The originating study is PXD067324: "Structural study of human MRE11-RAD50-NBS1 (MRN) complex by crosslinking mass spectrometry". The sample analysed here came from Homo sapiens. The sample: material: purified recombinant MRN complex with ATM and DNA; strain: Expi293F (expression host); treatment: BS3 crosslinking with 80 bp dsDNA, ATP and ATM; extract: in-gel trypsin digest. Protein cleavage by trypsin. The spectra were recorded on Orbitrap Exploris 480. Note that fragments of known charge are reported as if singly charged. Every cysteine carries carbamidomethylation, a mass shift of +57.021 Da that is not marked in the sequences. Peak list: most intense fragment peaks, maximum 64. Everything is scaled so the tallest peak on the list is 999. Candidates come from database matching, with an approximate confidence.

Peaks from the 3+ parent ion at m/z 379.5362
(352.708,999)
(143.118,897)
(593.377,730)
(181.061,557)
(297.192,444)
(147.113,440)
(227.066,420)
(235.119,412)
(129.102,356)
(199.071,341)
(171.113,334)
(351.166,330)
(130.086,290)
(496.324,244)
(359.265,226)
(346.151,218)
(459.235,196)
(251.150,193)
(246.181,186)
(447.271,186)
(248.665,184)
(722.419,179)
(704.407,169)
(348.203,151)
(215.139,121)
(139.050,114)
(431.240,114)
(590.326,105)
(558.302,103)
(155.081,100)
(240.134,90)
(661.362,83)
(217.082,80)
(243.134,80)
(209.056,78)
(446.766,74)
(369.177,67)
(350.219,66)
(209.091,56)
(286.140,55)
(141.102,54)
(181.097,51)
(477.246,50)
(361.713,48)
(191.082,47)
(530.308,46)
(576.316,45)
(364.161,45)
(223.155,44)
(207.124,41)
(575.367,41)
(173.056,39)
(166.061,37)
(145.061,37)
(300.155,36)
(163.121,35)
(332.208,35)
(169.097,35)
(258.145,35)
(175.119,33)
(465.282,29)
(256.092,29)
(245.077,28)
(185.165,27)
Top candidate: EN[Deamidated]GLEPHLVK
Assignment confidence: fairly confident
Modified residues: deamidation on N2
Chemical formula: C50H81N13O17
Monoisotopic mass: 1135.5873 Da
Mass error: -0.5 ppm
Cleavages seen: 7 of 9
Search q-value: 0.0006
From protein: Serine-protein kinase ATM (ATM, Q13315)
Residues whose order the peaks leave open: E1-N2, G3-L4
Labelled peaks:
y1-H2O	129.10
y1-NH3	130.09
internal GL-CO	143.12
internal N[Deamidated]G-CO	145.06
y1	147.11
internal GL	171.11
internal N[Deamidated]G	173.06
internal PH-CO	207.12
internal LE-CO	215.14
a2	217.08
internal HL-CO	223.16
b2-H2O	227.07
internal PH	235.12
internal LE	243.13
b2	245.08
y2	246.18
y4^2	248.67
internal HL	251.15
internal N[Deamidated]GL	286.14
y5^2	297.19
internal GLE	300.16
internal EPH-H2O	346.15
internal PHL	348.20
internal HLV	350.22
y6-H2O^2	352.71
y3	359.27
y6^2	361.71
internal EPH	364.16
y8^2	446.77
internal PHLV	447.27
internal LEPH	477.25
y4	496.32
y5	593.38
y6-H2O	704.41
y6	722.42